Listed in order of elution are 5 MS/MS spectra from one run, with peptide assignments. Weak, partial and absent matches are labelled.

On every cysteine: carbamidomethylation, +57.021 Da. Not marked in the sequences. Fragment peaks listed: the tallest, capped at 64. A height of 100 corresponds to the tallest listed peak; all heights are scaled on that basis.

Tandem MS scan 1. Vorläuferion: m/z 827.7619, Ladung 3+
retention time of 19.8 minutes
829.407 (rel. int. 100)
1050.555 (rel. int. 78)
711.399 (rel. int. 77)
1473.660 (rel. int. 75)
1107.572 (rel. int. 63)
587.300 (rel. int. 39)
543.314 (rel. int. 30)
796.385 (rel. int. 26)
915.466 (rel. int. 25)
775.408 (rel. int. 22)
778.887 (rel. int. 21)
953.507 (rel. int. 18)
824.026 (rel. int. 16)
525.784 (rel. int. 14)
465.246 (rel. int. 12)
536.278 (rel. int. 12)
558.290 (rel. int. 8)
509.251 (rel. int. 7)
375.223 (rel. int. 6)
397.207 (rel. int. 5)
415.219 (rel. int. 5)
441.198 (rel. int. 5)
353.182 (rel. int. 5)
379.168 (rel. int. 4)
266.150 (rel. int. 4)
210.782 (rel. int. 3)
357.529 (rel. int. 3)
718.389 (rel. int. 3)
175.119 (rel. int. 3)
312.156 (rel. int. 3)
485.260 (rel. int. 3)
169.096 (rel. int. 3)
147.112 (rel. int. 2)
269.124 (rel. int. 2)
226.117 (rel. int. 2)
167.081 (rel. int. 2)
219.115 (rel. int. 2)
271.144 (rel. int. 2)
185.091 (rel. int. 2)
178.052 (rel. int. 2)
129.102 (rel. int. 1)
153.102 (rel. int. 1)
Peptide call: APAPGAPAAAASPSVSAGPGGGAPAPAVEK
Confidence: 0.90
Calculated mass: 2480.2660 Da | Error: -0.8 ppm
What each peak is:
mz,ion
147.11,y1
375.22,y3
543.31,y5
711.40,y7
953.51,y11
1050.56,y12
525.78,y12++
1107.57,y13
169.10,b2
465.25,b6
775.41,b10
129.10,y1-H2O
915.47,b12-H2O
167.08,int SP-H2O
185.09,int SP
226.12,int APG
266.15,int PAP
269.12,int GPGG
397.21,int PAVE

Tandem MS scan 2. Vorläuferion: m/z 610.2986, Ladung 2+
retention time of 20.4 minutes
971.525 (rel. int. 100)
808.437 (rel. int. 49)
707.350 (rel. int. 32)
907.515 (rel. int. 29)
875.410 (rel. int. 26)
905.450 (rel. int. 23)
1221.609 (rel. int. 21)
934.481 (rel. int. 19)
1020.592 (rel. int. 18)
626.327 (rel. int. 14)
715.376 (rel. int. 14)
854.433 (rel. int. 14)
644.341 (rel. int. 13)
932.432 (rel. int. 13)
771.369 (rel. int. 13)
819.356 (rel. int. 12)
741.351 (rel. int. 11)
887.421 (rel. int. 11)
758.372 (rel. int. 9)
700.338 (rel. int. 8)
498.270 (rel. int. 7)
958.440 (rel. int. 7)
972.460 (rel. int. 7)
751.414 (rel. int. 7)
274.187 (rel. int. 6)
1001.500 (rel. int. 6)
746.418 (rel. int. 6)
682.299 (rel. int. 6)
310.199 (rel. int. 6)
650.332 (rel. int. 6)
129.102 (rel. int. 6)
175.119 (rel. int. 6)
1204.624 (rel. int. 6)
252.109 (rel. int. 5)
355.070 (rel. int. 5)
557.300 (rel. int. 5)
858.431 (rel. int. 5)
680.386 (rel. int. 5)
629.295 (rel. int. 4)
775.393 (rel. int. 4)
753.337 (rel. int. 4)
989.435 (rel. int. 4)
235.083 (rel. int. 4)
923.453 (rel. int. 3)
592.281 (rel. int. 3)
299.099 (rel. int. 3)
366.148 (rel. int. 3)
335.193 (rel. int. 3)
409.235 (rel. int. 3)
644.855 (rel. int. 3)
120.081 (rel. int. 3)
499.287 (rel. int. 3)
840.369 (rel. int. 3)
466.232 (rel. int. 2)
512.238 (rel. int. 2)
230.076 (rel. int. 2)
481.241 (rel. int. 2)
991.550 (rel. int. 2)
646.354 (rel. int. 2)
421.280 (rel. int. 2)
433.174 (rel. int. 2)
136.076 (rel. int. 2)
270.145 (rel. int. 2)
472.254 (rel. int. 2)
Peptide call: STVLGSYYSDK
Confidence: 0.75
Also possible: M[Oxidation]AFLDGAPPER - 0.15
Different peptides fit this precursor.
What each peak is (first sequence):
mz,ion
512.24,y4
819.36,y7
932.43,y8
958.44,b9
129.10,y1-H2O
270.15,b3-H2O
136.08,immonium Y

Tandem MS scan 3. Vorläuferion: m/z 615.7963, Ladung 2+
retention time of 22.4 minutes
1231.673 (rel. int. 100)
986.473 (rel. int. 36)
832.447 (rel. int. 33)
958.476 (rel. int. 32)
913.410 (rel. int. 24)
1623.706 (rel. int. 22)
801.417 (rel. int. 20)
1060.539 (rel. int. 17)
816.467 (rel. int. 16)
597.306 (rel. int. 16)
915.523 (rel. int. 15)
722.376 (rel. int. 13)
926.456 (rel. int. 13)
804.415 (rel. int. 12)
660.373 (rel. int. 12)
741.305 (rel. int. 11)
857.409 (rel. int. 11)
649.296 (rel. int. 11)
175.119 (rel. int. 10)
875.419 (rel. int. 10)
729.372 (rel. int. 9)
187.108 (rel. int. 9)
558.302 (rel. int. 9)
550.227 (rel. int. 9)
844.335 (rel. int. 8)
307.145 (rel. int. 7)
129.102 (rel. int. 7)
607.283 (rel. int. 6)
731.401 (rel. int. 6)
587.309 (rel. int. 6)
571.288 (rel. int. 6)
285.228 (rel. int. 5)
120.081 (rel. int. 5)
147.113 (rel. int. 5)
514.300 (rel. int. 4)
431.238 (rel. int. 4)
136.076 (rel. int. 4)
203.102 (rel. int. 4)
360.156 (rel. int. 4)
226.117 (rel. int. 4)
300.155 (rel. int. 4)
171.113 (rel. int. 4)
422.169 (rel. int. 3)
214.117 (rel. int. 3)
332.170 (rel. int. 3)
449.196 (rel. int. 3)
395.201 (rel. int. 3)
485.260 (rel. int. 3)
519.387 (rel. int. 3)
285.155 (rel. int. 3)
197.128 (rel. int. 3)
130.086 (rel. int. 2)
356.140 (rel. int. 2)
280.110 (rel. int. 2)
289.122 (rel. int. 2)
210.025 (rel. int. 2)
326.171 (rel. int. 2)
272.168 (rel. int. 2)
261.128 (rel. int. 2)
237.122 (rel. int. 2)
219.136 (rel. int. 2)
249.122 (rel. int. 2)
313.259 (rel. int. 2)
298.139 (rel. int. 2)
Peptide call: AVFTYVQDCK
Confidence: 0.90
Calculated mass: 1229.5751 Da | Error: +2.4 ppm
What each peak is:
mz,ion
147.11,y1
307.15,y2
422.17,y3
550.23,y4
649.30,y5
913.41,y7
171.11,b2
129.10,y1-H2O
130.09,y1-NH3
607.28,precursor-NH3++
120.08,immonium F
136.08,immonium Y

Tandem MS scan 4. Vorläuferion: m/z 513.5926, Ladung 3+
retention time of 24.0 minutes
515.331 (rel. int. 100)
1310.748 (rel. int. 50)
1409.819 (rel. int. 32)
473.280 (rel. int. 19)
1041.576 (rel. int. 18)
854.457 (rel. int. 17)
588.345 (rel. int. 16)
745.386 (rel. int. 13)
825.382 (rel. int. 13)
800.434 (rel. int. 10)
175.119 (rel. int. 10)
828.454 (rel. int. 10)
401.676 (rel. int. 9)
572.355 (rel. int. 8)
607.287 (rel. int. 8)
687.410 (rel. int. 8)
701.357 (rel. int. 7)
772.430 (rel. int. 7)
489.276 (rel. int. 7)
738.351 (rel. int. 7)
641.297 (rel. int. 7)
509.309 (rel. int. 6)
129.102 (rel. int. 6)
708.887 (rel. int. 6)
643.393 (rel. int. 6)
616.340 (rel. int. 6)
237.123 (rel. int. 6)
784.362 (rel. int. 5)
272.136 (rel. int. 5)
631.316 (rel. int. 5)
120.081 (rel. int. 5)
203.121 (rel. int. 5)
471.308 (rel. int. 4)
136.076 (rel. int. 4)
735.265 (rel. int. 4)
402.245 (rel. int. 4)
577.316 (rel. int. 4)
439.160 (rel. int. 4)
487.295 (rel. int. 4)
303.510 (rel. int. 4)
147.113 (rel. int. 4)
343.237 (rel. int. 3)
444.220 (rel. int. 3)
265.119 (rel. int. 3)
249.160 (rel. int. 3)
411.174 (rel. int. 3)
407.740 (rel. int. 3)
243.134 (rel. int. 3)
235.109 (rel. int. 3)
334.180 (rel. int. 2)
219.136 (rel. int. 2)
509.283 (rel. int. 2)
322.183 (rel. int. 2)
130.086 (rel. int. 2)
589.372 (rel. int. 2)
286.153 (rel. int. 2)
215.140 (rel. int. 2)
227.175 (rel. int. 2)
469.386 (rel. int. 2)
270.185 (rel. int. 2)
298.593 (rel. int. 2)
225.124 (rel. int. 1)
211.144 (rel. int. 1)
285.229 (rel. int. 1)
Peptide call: TYLENQM[Oxidation]AVALGGR
Confidence: 0.90
Calculated mass: 1537.7559 Da | Error: +0.1 ppm
What each peak is:
mz,ion
175.12,y1
402.25,y4
473.28,y5
572.36,y6
643.39,y7
265.12,b2
272.14,y3-NH3
237.12,a2
136.08,immonium Y
Another precursor seems to contribute: MVLRPQEVVSVQR (3+), giving y4 489.28, y5 588.35, b7 854.46, y9 1041.58, y11 1310.75, y12 1409.82

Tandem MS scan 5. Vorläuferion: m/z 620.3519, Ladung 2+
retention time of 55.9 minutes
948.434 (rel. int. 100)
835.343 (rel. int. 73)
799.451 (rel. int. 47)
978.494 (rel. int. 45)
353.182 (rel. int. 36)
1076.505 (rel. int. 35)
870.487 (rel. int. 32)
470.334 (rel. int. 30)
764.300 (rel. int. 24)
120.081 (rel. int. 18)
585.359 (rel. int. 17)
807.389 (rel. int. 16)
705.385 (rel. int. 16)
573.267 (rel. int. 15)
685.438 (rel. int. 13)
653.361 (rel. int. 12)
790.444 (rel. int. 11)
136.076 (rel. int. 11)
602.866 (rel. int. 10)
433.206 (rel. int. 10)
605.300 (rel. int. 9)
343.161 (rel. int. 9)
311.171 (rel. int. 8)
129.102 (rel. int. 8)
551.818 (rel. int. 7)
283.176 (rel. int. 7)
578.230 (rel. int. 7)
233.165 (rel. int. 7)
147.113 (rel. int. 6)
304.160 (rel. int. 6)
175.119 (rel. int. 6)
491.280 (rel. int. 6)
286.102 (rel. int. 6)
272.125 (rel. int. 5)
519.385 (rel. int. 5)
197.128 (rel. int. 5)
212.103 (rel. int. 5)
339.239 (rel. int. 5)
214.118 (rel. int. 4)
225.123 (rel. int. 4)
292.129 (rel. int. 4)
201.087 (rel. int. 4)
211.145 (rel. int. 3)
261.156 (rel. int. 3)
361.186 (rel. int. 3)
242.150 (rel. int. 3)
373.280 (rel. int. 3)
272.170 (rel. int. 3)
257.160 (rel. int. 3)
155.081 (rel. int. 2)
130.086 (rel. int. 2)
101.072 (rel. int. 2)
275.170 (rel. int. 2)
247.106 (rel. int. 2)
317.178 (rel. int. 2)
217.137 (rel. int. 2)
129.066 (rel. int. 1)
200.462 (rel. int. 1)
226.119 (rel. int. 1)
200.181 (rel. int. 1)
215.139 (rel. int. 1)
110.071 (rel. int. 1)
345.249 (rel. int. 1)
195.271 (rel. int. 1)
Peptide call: QLQADVDPIIK
Confidence: 0.99
Calculated mass: 1238.6871 Da | Error: +1.8 ppm
What each peak is:
mz,ion
147.11,y1
373.28,y3
470.33,y4
585.36,y5
799.45,y7
870.49,y8
242.15,b2
129.10,y1-H2O
130.09,y1-NH3
225.12,b2-NH3
353.18,b3-NH3
101.07,a1

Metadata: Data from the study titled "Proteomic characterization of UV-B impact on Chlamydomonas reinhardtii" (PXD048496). Source species: Chlamydomonas reinhardtii. Sample details: material: cells, membrane-enriched pellet; treatment: control (UV-B blocked); time: 16 h; medium: High Salt Medium. The digesting enzyme was trypsin. Spectra were acquired on Q Exactive HF.